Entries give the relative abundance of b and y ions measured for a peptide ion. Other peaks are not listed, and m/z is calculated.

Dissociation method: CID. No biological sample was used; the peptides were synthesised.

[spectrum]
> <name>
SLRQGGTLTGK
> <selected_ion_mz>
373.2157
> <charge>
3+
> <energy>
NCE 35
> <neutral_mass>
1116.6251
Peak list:
147.113 ... 93 [y1]
153.095 ... 4 [y3(2+)]
179.116 ... 8 [b3(2+)]
201.123 ... 251 [b2]
204.134 ... 32 [y2]
209.637 ... 28 [y4(2+)]
243.145 ... 92 [b4(2+)]
260.160 ... 50 [y5(2+)]
271.656 ... 65 [b5(2+)]
300.167 ... 52 [b6(2+)]
305.182 ... 206 [y3]
317.182 ... 24 [y7(2+)]
350.690 ... 209 [b7(2+)]
357.224 ... 65 [b3]
381.211 ... 7 [y8(2+)]
407.233 ... 409 [b8(2+)]
418.266 ... 156 [y4]
457.756 ... 13 [b9(2+)]
459.262 ... 1000 [y9(2+)]
486.267 ... 245 [b10(2+)]
515.804 ... 60 [y10(2+)]
519.314 ... 127 [y5]
542.305 ... 24 [b5]
576.335 ... 47 [y6]
599.326 ... 39 [b6]
633.357 ... 26 [y7]
700.374 ... 42 [b7]

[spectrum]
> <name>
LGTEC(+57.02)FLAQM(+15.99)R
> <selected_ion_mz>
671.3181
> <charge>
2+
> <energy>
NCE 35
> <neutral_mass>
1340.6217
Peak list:
272.160 ... 40 [b3]
317.671 ... 2 [y5(2+)]
322.154 ... 159 [y2]
391.205 ... 27 [y6(2+)]
401.203 ... 73 [b4]
450.213 ... 517 [y3]
471.220 ... 77 [y7(2+)]
521.250 ... 1000 [y4]
535.742 ... 60 [y8(2+)]
561.234 ... 73 [b5]
586.265 ... 145 [y9(2+)]
614.776 ... 102 [y10(2+)]
634.334 ... 567 [y5]
708.302 ... 104 [b6]
781.403 ... 564 [y6]
821.386 ... 220 [b7]
892.423 ... 156 [b8]
941.433 ... 667 [y7]
1020.482 ... 115 [b9]
1070.476 ... 110 [y8]
1167.517 ... 69 [b10]
1171.523 ... 20 [y9]
1228.545 ... 19 [y10]

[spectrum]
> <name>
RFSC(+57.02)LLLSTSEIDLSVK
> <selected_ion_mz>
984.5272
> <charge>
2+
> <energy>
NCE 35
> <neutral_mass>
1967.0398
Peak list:
304.177 ... 9 [b2]
333.213 ... 59 [y3]
391.209 ... 33 [b3]
445.745 ... 44 [y8(2+)]
446.297 ... 296 [y4]
489.266 ... 25 [b8(2+)]
496.269 ... 3 [y9(2+)]
539.785 ... 16 [y10(2+)]
539.789 ... 16 [b9(2+)]
551.240 ... 40 [b4]
561.324 ... 127 [y5]
583.305 ... 9 [b10(2+)]
596.327 ... 10 [y11(2+)]
664.324 ... 173 [b5]
674.408 ... 113 [y6]
704.369 ... 42 [b12(2+)]
709.411 ... 44 [y13(2+)]
761.882 ... 45 [b13(2+)]
777.408 ... 365 [b6]
789.426 ... 16 [y14(2+)]
803.451 ... 84 [y7]
818.424 ... 83 [b14(2+)]
861.940 ... 90 [b15(2+)]
890.483 ... 794 [y8]
890.492 ... 794 [b7]
906.477 ... 76 [y16(2+)]
911.474 ... 102 [b16(2+)]
977.524 ... 88 [b8]
991.531 ... 32 [y9]
1078.563 ... 372 [y10]
1078.571 ... 372 [b9]
1165.603 ... 82 [b10]
1191.647 ... 168 [y11]
1294.646 ... 428 [b11]
1304.731 ... 43 [y12]
1407.730 ... 224 [b12]
1417.815 ... 24 [y13]
1522.757 ... 1000 [b13]
1577.845 ... 4 [y14]
1635.841 ... 305 [b14]
1664.878 ... 21 [y15]
1722.873 ... 229 [b15]
1811.946 ... 23 [y16]
1821.942 ... 210 [b16]

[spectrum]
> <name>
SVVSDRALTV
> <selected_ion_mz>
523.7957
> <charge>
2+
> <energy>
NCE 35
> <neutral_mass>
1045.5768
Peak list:
187.108 ... 117 [b2]
219.134 ... 417 [y2]
280.182 ... 2 [y5(2+)]
286.176 ... 98 [b3]
332.218 ... 37 [y3]
358.190 ... 7 [b7(2+)]
373.208 ... 35 [b4]
381.211 ... 4 [y7(2+)]
403.255 ... 20 [y4]
414.732 ... 37 [b8(2+)]
430.745 ... 367 [y8(2+)]
465.256 ... 794 [b9(2+)]
480.280 ... 21 [y9(2+)]
488.235 ... 32 [b5]
559.356 ... 26 [y5]
644.336 ... 61 [b6]
674.383 ... 82 [y6]
715.373 ... 99 [b7]
761.415 ... 368 [y7]
828.457 ... 1000 [b8]
860.484 ... 468 [y8]
929.505 ... 186 [b9]
959.552 ... 1 [y9]

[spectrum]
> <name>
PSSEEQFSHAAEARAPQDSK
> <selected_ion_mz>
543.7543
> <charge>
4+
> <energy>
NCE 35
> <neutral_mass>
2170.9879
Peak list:
175.090 ... 3 [y3(2+)]
185.092 ... 73 [b2]
234.145 ... 704 [y2]
239.119 ... 2 [y4(2+)]
272.124 ... 14 [b3]
287.645 ... 5 [y5(2+)]
323.164 ... 1 [y6(2+)]
349.172 ... 11 [y3]
358.184 ... 1 [y10(3+)]
401.167 ... 53 [b4]
401.214 ... 53 [y7(2+)]
427.550 ... 108 [y12(3+)]
436.733 ... 1000 [y8(2+)]
456.560 ... 61 [y13(3+)]
477.230 ... 14 [y4]
501.254 ... 73 [y9(2+)]
509.899 ... 43 [b14(3+)]
515.217 ... 99 [b9(2+)]
530.209 ... 74 [b5]
533.578 ... 22 [b15(3+)]
536.773 ... 93 [y10(2+)]
548.269 ... 11 [y15(3+)]
550.736 ... 58 [b10(2+)]
565.929 ... 9 [b16(3+)]
572.291 ... 221 [y11(2+)]
574.283 ... 33 [y5]
586.254 ... 91 [b11(2+)]
591.283 ... 117 [y16(3+)]
608.615 ... 54 [b17(3+)]
634.298 ... 62 [y17(3+)]
640.821 ... 201 [y12(2+)]
645.320 ... 31 [y6]
650.776 ... 522 [b12(2+)]
658.268 ... 114 [b6]
675.968 ... 65 [b19(3+)]
684.337 ... 172 [y13(2+)]
686.294 ... 166 [b13(2+)]
692.319 ... 7 [y19(3+)]
757.871 ... 120 [y14(2+)]
764.345 ... 10 [b14(2+)]
799.863 ... 34 [b15(2+)]
801.421 ... 5 [y7]
805.336 ... 36 [b7]
872.458 ... 2 [y8]
886.422 ... 55 [y16(2+)]
892.368 ... 22 [b8]
912.419 ... 51 [b17(2+)]
969.932 ... 5 [b18(2+)]
1001.501 ... 2 [y9]
1029.427 ... 10 [b9]
1037.975 ... 1 [y19(2+)]
1072.538 ... 3 [y10]
1100.464 ... 2 [b10]
1171.501 ... 1 [b11]

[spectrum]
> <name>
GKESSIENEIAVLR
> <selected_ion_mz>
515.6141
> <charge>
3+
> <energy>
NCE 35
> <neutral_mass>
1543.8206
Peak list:
158.087 ... 4 [b3(2+)]
175.119 ... 24 [y1]
186.124 ... 68 [b2]
194.139 ... 4 [y3(2+)]
229.658 ... 12 [y4(2+)]
245.119 ... 3 [b5(2+)]
286.200 ... 89 [y5(2+)]
288.203 ... 106 [y2]
315.166 ... 16 [b3]
366.182 ... 28 [b7(2+)]
387.271 ... 273 [y3]
402.198 ... 32 [b4]
407.743 ... 63 [y7(2+)]
423.204 ... 22 [b8(2+)]
458.309 ... 1000 [y4]
472.264 ... 82 [y8(2+)]
487.725 ... 308 [b9(2+)]
489.230 ... 33 [b5]
544.267 ... 318 [b10(2+)]
571.393 ... 341 [y5]
572.322 ... 159 [y10(2+)]
579.786 ... 109 [b11(2+)]
602.314 ... 79 [b6]
615.838 ... 13 [y11(2+)]
629.320 ... 45 [b12(2+)]
680.359 ... 30 [y12(2+)]
685.862 ... 32 [b13(2+)]
700.435 ... 34 [y6]
731.357 ... 62 [b7]
814.478 ... 31 [y7]
845.400 ... 16 [b8]
943.521 ... 10 [y8]
974.443 ... 72 [b9]
1056.605 ... 1 [y9]
1087.527 ... 3 [b10]

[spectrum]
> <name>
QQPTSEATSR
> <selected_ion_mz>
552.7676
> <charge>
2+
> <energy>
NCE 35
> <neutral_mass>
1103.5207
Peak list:
175.119 ... 12 [y1]
257.124 ... 65 [b2]
262.151 ... 22 [y2]
354.177 ... 5 [b3]
363.199 ... 54 [y3]
376.183 ... 4 [y7(2+)]
424.709 ... 1000 [y8(2+)]
434.236 ... 69 [y4]
455.225 ... 8 [b4]
542.257 ... 5 [b5]
563.278 ... 114 [y5]
650.310 ... 72 [y6]
671.299 ... 8 [b6]
742.337 ... 6 [b7]
751.358 ... 6 [y7]
843.384 ... 4 [b8]
848.411 ... 412 [y8]
930.416 ... 2 [b9]

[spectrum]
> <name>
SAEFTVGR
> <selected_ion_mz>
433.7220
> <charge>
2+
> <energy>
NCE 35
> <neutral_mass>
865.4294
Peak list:
159.076 ... 434 [b2]
175.119 ... 69 [y1]
216.632 ... 14 [y4(2+)]
232.140 ... 412 [y2]
288.119 ... 453 [b3]
290.166 ... 2 [y5(2+)]
331.209 ... 326 [y3]
354.687 ... 406 [y6(2+)]
390.206 ... 68 [y7(2+)]
536.235 ... 137 [b5]
579.325 ... 1000 [y5]
635.304 ... 80 [b6]
692.325 ... 32 [b7]
708.367 ... 893 [y6]
779.405 ... 10 [y7]

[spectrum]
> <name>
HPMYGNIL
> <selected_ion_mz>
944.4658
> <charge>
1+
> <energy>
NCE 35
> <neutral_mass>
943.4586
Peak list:
359.229 ... 6 [y3]
366.159 ... 27 [b3]
416.250 ... 25 [y4]
529.223 ... 38 [b4]
579.314 ... 568 [y5]
586.244 ... 44 [b5]
700.287 ... 87 [b6]
710.354 ... 694 [y6]
807.407 ... 1000 [y7]
813.371 ... 623 [b7]

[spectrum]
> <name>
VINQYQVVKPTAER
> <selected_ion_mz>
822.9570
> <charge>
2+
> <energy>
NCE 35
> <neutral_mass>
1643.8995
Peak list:
304.162 ... 14 [y2]
327.203 ... 33 [b3]
375.199 ... 20 [y3]
450.269 ... 1 [y8(2+)]
455.261 ... 50 [b4]
476.246 ... 23 [y4]
514.298 ... 9 [y9(2+)]
573.299 ... 1000 [y5]
585.338 ... 14 [b10(2+)]
595.830 ... 38 [y10(2+)]
618.325 ... 95 [b5]
659.859 ... 83 [y11(2+)]
671.380 ... 9 [b12(2+)]
701.394 ... 611 [y6]
716.881 ... 521 [y12(2+)]
735.901 ... 3 [b13(2+)]
746.383 ... 87 [b6]
773.423 ... 89 [y13(2+)]
800.462 ... 508 [y7]
845.452 ... 143 [b7]
899.531 ... 362 [y8]
944.520 ... 142 [b8]
1027.589 ... 397 [y9]
1072.615 ... 11 [b9]
1169.668 ... 8 [b10]
1190.653 ... 223 [y10]
1270.715 ... 4 [b11]
1318.711 ... 28 [y11]
1341.753 ... 2 [b12]
1432.754 ... 32 [y12]
1470.795 ... 38 [b13]